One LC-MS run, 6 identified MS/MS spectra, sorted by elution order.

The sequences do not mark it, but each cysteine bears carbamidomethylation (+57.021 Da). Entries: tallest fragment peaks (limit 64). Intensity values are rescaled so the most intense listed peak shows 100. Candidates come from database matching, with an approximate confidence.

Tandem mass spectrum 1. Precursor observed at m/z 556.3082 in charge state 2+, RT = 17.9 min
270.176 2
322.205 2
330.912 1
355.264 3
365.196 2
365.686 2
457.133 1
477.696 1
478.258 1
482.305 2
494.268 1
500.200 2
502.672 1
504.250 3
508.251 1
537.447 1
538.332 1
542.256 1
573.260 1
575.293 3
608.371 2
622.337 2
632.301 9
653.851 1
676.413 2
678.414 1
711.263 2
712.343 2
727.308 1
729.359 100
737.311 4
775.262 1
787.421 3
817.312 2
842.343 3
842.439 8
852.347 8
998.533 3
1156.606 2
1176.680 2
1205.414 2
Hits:
* LGVIPGAGGSQR - firm
Mods: none
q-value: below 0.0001
Protein: Probable enoyl-CoA hydratase, mitochondrial (PDIGIT_LOCUS13479, A0A9W4URV5)
Residues: 166-177
Order not shown by the fragments: G2-V3, G8-R12
Peaks accounted for:
270.18 → b3
504.25 → y5
575.29 → y6
608.37 → b7
632.30 → y7
712.34 → y8-NH3
729.36 → y8
842.44 → y9
998.53 → y11

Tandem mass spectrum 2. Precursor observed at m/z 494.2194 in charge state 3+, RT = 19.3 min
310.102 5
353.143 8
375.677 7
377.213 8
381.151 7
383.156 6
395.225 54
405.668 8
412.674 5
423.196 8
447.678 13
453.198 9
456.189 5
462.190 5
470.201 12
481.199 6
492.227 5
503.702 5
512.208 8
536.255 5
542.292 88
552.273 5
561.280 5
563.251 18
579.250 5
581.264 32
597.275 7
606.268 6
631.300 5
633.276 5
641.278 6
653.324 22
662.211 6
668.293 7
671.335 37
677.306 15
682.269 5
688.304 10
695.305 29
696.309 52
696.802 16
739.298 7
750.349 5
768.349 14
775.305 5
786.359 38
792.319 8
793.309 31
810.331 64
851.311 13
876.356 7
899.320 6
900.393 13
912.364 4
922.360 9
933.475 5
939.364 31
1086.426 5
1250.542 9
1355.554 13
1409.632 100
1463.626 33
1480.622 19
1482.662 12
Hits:
* AGDHLSNDEFFTK - firm
Mods: none
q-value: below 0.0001
Protein: Signal recognition particle subunit SRP14 (PDIGIT_LOCUS8042, A0A9W4UHT8)
Residues: 2-14
Order not shown by the fragments: G2-H4, L5-S6, F11-K13
Peaks accounted for:
377.21 → y3-H2O
381.15 → b4
395.23 → y3
405.67 → b8 2+
423.20 → internal-GDHL
542.29 → y4
563.25 → b6-H2O
581.26 → b6
653.32 → y5-H2O
668.29 → y11-NH3 2+
671.34 → y5
695.31 → b7
696.31 → y12-H2O 2+
696.80 → y12-NH3 2+
768.35 → y6-H2O
786.36 → y6
792.32 → b8-H2O
793.31 → b8-NH3
810.33 → b8
900.39 → y7
939.36 → b9
1409.63 → y12

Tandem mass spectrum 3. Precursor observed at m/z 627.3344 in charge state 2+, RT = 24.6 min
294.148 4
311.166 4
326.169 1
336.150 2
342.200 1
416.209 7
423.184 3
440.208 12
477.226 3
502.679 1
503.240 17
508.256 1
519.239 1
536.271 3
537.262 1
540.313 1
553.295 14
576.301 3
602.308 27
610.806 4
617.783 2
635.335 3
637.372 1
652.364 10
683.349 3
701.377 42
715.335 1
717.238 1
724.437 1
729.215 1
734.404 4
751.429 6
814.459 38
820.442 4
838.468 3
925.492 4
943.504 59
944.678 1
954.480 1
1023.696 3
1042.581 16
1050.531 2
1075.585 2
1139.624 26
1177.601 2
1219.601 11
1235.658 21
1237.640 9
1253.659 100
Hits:
* NPVEIVVSPDGK - firm
Mods: none
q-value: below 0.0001
Protein: Senescence domain-containing protein (PDIGIT_LOCUS12817, A0A9W4UPU6)
Residues: 210-221
Order not shown by the fragments: P9-D10, G11-K12
Peaks accounted for:
294.15 → b3-NH3
311.17 → b3
326.17 → internal-PVE
342.20 → internal-VEI
416.21 → y4
423.18 → b4-NH3
440.21 → b4
503.24 → y5
536.27 → b5-NH3
553.30 → b5
602.31 → y6
635.34 → b6-NH3
652.36 → b6
701.38 → y7
734.40 → b7-NH3
751.43 → b7
814.46 → y8
820.44 → b8-H2O
838.47 → b8
925.49 → y9-H2O
943.50 → y9
1042.58 → y10
1050.53 → b10
1139.62 → y11
1253.66 → precursor

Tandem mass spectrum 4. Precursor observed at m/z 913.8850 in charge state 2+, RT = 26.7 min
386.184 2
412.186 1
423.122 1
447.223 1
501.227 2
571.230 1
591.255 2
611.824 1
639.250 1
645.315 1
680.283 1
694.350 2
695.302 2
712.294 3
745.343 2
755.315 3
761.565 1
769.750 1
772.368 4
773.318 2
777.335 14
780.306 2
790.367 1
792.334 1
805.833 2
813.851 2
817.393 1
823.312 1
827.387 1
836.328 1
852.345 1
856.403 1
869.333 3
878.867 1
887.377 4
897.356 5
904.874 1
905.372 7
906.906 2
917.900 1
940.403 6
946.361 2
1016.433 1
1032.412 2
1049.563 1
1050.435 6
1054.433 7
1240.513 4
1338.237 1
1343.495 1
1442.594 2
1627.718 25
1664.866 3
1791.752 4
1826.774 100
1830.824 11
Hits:
* AQWNSWNYPSEDSSR - good
Mods: none
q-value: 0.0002
Protein: LysM domain-containing protein (PDIGIT_LOCUS1246, A0A9W4XK95)
Residues: 166-180
Order not shown by the fragments: A1-W3, N4-S5, S10-R15
Peaks accounted for:
386.18 → b3
680.28 → y6
712.29 → y12-H2O 2+
755.32 → b6-H2O
777.34 → y7
805.83 → y13-NH3 2+
887.38 → b7
904.87 → precursor-H2O 2+
905.37 → precursor-NH3 2+
940.40 → y8
1032.41 → b8-H2O
1050.44 → b8
1054.43 → y9
1240.51 → y10
1826.77 → precursor

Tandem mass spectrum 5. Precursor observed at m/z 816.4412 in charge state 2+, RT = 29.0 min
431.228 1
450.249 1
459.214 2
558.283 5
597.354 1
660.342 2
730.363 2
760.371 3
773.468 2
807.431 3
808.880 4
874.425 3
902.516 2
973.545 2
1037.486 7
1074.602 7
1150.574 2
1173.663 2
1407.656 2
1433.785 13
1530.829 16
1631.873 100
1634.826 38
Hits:
* TPPYVTAEPIITTTK - firm
Mods: none
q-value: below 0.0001
Protein: PPM-type phosphatase domain-containing protein (PDIGIT_LOCUS11490, A0A9W4XXS0)
Residues: 409-423
Order not shown by the fragments: P3-Y4, P9-I11, T12-K15
Peaks accounted for:
431.23 → a4
450.25 → y4
459.21 → b4
558.28 → b5
660.34 → y12-NH3 2+
730.36 → b7
773.47 → y7
807.43 → precursor-H2O 2+
902.52 → y8
973.55 → y9
1074.60 → y10
1173.66 → y11
1433.79 → y13
1530.83 → y14
1631.87 → precursor

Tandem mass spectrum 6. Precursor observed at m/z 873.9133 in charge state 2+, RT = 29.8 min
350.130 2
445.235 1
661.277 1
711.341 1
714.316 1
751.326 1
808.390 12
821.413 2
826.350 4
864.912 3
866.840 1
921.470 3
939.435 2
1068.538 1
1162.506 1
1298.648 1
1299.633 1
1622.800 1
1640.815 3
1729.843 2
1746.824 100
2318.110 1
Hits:
* AYDVTEFLPEHPGGSK - good
Mods: none
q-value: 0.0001
Protein: L-lactate dehydrogenase (cytochrome) (PDIGIT_LOCUS13762, A0A9W4XYV5)
Residues: 35-50
Order not shown by the fragments: A1-D3, T5-E6, E10-H11, P12-K16
Peaks accounted for:
350.13 → b3
445.24 → y5
661.28 → b6-H2O
711.34 → y7
808.39 → y8
826.35 → b7
864.91 → precursor-H2O 2+
921.47 → y9
939.44 → b8
1068.54 → y10
1298.65 → y12
1746.82 → precursor

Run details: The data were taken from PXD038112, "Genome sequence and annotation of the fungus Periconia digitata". The origin of the sample is Periconia digitata. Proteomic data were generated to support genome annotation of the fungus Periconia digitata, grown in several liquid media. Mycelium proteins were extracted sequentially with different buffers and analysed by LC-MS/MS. Sample conditions: strain: Y3 (CNCM I-4278); material: mycelium. The peptides come from proteins digested with trypsin. MS/MS acquired on timsTOF Pro.